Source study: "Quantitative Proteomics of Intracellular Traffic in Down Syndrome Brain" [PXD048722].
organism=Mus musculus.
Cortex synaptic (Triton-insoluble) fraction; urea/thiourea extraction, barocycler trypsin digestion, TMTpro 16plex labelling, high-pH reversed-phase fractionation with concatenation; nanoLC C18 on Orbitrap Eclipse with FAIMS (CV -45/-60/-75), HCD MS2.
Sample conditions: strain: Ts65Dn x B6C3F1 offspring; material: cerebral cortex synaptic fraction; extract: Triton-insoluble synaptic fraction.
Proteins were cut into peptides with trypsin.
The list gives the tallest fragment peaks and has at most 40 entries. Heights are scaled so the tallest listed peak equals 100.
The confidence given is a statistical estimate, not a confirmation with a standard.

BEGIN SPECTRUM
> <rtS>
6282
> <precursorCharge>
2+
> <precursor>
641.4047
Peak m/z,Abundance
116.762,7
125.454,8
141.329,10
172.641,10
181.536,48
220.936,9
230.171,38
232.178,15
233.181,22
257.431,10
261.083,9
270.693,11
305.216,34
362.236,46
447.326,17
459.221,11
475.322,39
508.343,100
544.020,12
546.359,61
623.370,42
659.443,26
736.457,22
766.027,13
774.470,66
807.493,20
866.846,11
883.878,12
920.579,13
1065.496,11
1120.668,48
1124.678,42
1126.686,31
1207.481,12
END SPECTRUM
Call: [TMTpro]-GLALDGK[TMTpro]
Certainty: 85%
Also possible: [TMTpro]-GIALDGK[TMTpro] (15%)
Mass alone cannot separate the I and L versions.
PTMs: a TMTpro tag on the N-terminus and a TMTpro tag on K7; Molecular formula: C45[13C]14H102N10[15N]4O16; Calculated monoisotopic mass: 1280.7949 Da; Intensity explained: 55%; Observed mass: 1280.795 Da
Assigned peaks, taking the likeliest candidate: 508.343 (y2), 623.370 (y3), 736.457 (y4), 807.493 (y5), 920.579 (y6), 362.236 (b1), 475.322 (b2), 546.359 (b3), 659.443 (b4), 774.470 (b5), 447.326 (a2), 305.216 (cleaved tag)